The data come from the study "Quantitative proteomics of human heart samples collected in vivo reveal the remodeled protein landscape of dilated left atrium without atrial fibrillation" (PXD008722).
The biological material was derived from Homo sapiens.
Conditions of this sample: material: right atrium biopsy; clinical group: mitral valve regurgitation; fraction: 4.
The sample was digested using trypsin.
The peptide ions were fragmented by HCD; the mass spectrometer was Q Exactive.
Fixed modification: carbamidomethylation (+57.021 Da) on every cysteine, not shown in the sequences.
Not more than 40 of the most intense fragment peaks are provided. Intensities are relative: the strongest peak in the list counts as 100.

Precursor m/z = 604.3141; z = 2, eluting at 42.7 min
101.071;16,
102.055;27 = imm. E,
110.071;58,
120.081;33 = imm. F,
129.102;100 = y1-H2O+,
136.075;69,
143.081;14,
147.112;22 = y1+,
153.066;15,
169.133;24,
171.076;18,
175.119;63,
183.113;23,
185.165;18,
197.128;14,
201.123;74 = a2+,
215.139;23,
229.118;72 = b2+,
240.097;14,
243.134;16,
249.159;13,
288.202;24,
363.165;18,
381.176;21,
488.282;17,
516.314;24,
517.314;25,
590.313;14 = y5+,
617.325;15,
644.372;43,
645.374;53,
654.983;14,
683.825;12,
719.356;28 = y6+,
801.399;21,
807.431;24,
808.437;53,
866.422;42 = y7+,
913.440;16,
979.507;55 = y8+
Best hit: VELFENLSEK (99%)
Modified residues: none
Molecular formula: C54H86N12O19
Bonds covered: 5 of 9
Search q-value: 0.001
Observed mass: 1206.614 Da
Order not shown by the fragments: V1-E2, N6-E9